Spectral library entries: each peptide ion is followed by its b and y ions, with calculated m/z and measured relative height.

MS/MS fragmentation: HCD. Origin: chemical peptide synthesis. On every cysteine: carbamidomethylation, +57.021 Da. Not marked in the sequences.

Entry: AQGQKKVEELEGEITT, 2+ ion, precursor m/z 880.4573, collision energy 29
120.066	3	y1
200.103	41	b2
221.113	26	y2
257.124	8	b3
334.197	4	y3
385.183	10	b4
499.767	3	b9²⁺
513.278	4	b5
520.261	2	y5
556.309	8	b10²⁺
620.830	17	b11²⁺
641.373	9	b6
649.341	23	b12²⁺
713.862	100	b13²⁺
740.441	12	b7
752.399	2	y13²⁺
762.388	2	y7
770.404	42	b14²⁺
780.909	2	y14²⁺
820.928	16	b15²⁺
869.484	11	b8
998.527	10	b9
1111.611	14	b10
1240.653	12	b11
1247.637	1	y11
1297.675	5	b12
1375.731	1	y12
1426.717	18	b13
1539.801	6	b14
1560.812	2	y14

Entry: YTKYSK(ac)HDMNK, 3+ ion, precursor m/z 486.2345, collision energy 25
147.113	26	y1
265.118	21	b2
322.645	9	y5²⁺
392.196	13	y3
451.213	11	y7²⁺
475.740	5	b7²⁺
507.223	17	y4
532.745	23	y8²⁺
533.254	37	b8²⁺
596.793	100	y9²⁺
598.774	4	b9²⁺
644.282	12	y5
647.316	72	y10²⁺
655.795	16	b10²⁺
1064.483	3	y8

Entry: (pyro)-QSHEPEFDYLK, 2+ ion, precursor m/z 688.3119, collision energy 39
147.113	32	y1
260.197	16	y2
336.130	100	b3
346.138	1	b6²⁺
423.260	13	y3
465.173	70	b4
538.287	5	y4
562.226	6	b5
685.356	7	y5
691.268	15	b6
814.398	2	y6
838.337	4	b7
911.451	20	y7
953.364	20	b8
1040.494	2	y8
1116.427	3	b9

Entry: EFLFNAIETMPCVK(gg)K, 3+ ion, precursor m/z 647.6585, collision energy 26
147.113	8	y1
277.118	15	b2
373.205	37	y5²⁺
389.251	10	y2
390.202	4	b3
438.725	3	y6²⁺
488.319	5	y3
553.770	2	y8²⁺
610.312	3	y9²⁺
645.831	24	y10²⁺
651.314	2	b5
702.852	7	y11²⁺
722.351	8	b6
745.403	100	y5
776.387	9	y12²⁺
832.929	3	y13²⁺
835.435	5	b7
876.443	7	y6
964.477	2	b8
977.491	11	y7
1065.525	3	b9
1106.533	10	y8
1219.617	2	y9
1290.654	4	y10

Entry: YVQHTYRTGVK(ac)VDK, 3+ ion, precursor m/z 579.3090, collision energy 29
147.113	15	y1
262.140	15	y2
263.139	24	b2
361.208	5	y3
391.198	10	b3
472.780	2	y8²⁺
474.738	2	b7²⁺
528.257	4	b4
531.314	4	y4
554.311	11	y9²⁺
603.307	2	b10²⁺
604.835	32	y10²⁺
629.304	3	b5
673.365	85	y11²⁺
687.404	2	y6
688.359	15	b11²⁺
737.394	100	y12²⁺
737.894	89	b12²⁺
786.928	27	y13²⁺
788.451	4	y7
795.407	13	b13²⁺
1107.616	1	y9
1208.663	3	y10

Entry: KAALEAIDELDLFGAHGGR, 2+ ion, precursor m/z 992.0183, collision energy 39
175.119	82	y1
200.139	12	b2
232.140	6	y2
271.176	27	b3
289.162	17	y3
384.261	16	b4
426.221	27	y4
497.258	17	y5
513.303	16	b5
554.279	28	y6
584.340	18	b6
701.348	26	y7
814.432	100	y8
929.459	26	y9
1042.543	21	y10
1171.585	39	y11
1286.612	35	y12
1399.696	8	y13
1470.734	16	y14

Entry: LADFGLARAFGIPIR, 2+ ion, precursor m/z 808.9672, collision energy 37
175.119	50	y1
185.128	7	b2
300.155	18	b3
385.256	23	y3
498.340	2	y4
500.806	1	y9²⁺
504.245	6	b5
555.361	8	y5
585.859	4	y11²⁺
617.329	2	b6
659.393	100	y12²⁺
702.430	9	y6
716.907	5	y13²⁺
752.425	2	y14²⁺
773.467	18	y7
844.468	4	b8
915.505	1	b9
1062.573	1	b10
1119.595	11	b11
1232.679	14	b12
1442.815	4	b14

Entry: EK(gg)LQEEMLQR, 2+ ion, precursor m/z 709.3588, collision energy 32
175.119	18	y1
303.178	12	y2
372.188	16	b2
416.262	14	y3
485.272	10	b3
547.302	24	y4
644.838	5	y9²⁺
676.345	33	y5
805.387	53	y6
933.446	74	y7
1046.530	100	y8

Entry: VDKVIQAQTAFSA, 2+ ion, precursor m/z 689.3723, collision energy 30
177.087	100	y2
215.103	8	b2
324.155	39	y3
343.198	17	b3
442.266	42	b4
492.280	23	b9²⁺
527.798	13	b10²⁺
555.350	37	b5
683.409	31	b6
754.446	23	b7
882.504	25	b8
983.552	13	b9
1054.589	51	b10
1201.658	25	b11

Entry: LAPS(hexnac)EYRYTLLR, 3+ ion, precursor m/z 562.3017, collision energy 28
175.119	9	y1
185.128	17	b2
492.785	11	y7²⁺
557.306	1	y8²⁺
665.398	1	y5
702.362	2	y9²⁺
750.888	100	y10²⁺
786.407	7	y11²⁺

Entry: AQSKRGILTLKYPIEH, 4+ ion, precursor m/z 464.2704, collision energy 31
156.077	51	y1
200.103	18	b2
248.132	51	y4²⁺
285.119	32	y2
286.169	2	b5²⁺
287.135	1	b3
329.663	17	y5²⁺
371.222	1	b7²⁺
393.711	4	y6²⁺
398.203	14	y3
427.764	4	b8²⁺
450.253	3	y7²⁺
453.942	22	b12³⁺
478.288	11	b9²⁺
486.293	4	b13³⁺
495.256	100	y4
500.777	2	y8²⁺
523.315	2	y13³⁺
523.987	2	b14³⁺
534.830	18	b10²⁺
552.326	30	y14³⁺
557.319	2	y9²⁺
571.331	6	b5
595.012	8	y15³⁺
598.877	27	b11²⁺
628.353	1	b6
658.320	25	y5
680.409	8	b12²⁺
741.437	3	b7
786.414	5	y6
854.521	4	b8
955.568	3	b9
1068.652	7	b10

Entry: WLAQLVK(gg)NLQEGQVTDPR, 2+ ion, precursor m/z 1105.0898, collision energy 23
272.172	100	y2
387.199	4	y3
488.246	6	y4
587.315	6	y5
612.350	5	b5
711.419	6	b6
772.395	11	y7
855.960	4	y14²⁺
901.437	8	y8
919.990	7	y15²⁺
953.557	9	b7
955.508	10	y16²⁺
1029.496	8	y9
1067.600	3	b8
1142.580	6	y10
1180.684	9	b9
1256.623	9	y11
1308.742	5	b10
1437.785	5	b11
1498.761	6	y12
1597.829	3	y13
1721.933	5	b14
1938.008	18	b16

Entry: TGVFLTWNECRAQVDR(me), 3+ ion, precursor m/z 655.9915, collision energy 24
159.076	9	b2
189.135	4	y1
258.145	25	b3
405.213	8	b4
459.732	3	y7²⁺
518.297	8	b5
524.254	3	y8²⁺
581.275	12	y9²⁺
602.326	2	y5
619.345	3	b6
674.315	32	y10²⁺
724.839	83	y11²⁺
781.381	61	y12²⁺
782.372	15	b13²⁺
854.915	100	y13²⁺
904.449	7	y14²⁺
932.960	5	y15²⁺